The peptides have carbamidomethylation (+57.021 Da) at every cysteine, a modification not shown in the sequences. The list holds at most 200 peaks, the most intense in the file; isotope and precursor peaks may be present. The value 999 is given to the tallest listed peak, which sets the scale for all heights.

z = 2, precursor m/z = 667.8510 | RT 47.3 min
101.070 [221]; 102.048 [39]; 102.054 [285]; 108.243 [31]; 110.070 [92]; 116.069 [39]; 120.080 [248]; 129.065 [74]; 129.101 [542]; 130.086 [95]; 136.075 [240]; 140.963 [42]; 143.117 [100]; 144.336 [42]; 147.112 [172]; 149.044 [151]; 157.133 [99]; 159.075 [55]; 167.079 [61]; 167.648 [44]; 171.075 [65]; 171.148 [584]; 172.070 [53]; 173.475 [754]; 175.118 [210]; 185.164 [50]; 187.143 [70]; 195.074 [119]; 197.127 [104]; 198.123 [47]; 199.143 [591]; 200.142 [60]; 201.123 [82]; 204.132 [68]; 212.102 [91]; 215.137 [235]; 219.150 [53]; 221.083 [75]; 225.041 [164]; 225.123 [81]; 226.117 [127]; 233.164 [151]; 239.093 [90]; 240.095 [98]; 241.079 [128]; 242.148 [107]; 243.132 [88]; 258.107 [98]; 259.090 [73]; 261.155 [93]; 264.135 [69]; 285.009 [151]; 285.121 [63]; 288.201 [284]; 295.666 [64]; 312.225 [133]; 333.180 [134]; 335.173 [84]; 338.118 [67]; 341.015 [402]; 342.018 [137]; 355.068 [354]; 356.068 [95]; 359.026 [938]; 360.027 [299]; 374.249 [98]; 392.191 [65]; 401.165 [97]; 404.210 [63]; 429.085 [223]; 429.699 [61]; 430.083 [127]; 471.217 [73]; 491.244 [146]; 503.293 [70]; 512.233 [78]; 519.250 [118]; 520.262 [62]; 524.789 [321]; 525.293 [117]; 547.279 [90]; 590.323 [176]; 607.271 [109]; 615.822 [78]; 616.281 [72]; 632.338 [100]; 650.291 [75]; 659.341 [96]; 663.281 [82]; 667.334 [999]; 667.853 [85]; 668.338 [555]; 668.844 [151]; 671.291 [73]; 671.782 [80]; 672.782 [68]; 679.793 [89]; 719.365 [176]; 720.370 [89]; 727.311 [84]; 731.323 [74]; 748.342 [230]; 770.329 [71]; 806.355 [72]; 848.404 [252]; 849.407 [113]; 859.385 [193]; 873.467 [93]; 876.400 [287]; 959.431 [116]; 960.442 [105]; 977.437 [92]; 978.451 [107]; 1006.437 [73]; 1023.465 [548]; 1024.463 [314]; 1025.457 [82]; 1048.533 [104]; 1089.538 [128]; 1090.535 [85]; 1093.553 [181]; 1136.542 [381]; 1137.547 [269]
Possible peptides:
1) VVIFQQETENK, 99%
Modifications: none; Formula: C59H95N15O20; Calculated mass: 1333.6878 Da; Mass error: -0.2 ppm; Share of listed intensity explained: 29%; Cleavages seen: 7 of 10; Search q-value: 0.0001; Neutral mass: 1333.687 Da
Fragment matches:
mz,ion
199.143,b2
171.148,a2
1023.465,y8
129.101,y1-H2O
1136.542,y9
1024.463,y8 iso1
876.400,y7
102.054,E immonium
1137.547,y9 iso1
120.080,F immonium
748.342,y6
101.070,Q immonium
859.385,y7-NH3
147.112,y1
491.244,y4
312.225,b3
659.341,parent-NH3(2+)
130.086,y1-NH3
261.155,y2
512.233,y8(2+)
731.323,y6-NH3
1006.437,y8-NH3
429.699,y7-H2O(2+)

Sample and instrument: Source organism: Labeo rohita. The sample: material: intestine tissue; treatment: vehicle (PBS injection); time: 48 hours post infection. The protein sample was treated with trypsin for digestion. Fragmentation by HCD; spectra measured on Orbitrap Fusion.